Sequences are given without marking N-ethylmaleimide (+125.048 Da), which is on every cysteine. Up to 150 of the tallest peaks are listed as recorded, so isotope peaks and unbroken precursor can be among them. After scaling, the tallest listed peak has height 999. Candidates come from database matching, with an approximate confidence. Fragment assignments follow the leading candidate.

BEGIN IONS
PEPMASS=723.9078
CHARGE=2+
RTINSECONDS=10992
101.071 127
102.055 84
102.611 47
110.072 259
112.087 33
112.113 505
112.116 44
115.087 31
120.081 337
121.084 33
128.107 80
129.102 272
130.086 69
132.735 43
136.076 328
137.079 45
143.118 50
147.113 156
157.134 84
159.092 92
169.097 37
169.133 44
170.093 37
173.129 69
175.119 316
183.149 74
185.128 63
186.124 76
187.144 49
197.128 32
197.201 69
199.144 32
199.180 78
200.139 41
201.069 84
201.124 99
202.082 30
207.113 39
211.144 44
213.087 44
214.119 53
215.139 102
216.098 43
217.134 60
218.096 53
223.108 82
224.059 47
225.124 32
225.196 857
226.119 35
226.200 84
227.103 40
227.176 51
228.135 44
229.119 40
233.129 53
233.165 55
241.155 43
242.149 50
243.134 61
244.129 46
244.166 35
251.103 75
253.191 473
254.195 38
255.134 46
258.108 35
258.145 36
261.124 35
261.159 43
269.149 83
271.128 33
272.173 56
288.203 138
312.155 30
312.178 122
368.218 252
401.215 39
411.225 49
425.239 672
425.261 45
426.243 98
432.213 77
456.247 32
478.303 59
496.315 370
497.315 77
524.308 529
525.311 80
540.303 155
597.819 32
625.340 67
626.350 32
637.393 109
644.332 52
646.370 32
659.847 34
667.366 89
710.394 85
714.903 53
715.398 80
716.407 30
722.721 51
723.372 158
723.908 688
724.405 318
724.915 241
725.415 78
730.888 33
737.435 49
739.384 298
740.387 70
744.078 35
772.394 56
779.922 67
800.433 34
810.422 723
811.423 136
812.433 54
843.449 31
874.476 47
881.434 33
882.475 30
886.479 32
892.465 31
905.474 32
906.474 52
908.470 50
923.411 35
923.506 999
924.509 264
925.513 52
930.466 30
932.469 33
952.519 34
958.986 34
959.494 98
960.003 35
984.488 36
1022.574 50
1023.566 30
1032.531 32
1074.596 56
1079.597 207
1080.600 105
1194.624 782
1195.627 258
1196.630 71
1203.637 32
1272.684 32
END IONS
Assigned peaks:
175.119  y1
312.178  y2
425.261  y3
625.340  y5
739.384  y6
810.422  y7
923.506  y8
1022.574  y9
1079.597  y10
540.303  y10²⁺
1194.624  y11
597.819  y11²⁺
253.191  b2
368.218  b3
425.239  b4
524.308  b5
637.393  b6
1272.684  b12
906.474  y8-NH3
112.113  a1
225.196  a2
496.315  a5
714.903  prec-H2O²⁺
715.398  prec-NH3²⁺
723.908  prec²⁺
157.134  internal IA-CO
185.128  internal IA
201.124  internal LD-CO
229.119  internal LD
102.055  imm(E)
110.072  imm(H)
112.087  imm(R-NH3)
226.200  a2 13C
254.195  b2 13C
426.243  b4 13C
497.315  a5 13C
525.311  b5 13C
724.405  prec²⁺ 13C
740.387  y6 13C
811.423  y7 13C
812.433  y7 13C2
924.509  y8 13C
925.513  y8 13C2
1080.600  y10 13C
1195.627  y11 13C
1196.630  y11 13C2
Peptide candidates:
1. (+26)-ILDGVIANEALHR | 75%

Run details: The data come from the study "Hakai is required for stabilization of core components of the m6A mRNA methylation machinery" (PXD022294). Species: Drosophila melanogaster. Sample conditions: strain: S2R+; material: cells; genotype: control knockdown (lacZ dsRNA). The digest was prepared with trypsin. Fragmentation by HCD; spectra measured on Q Exactive Plus.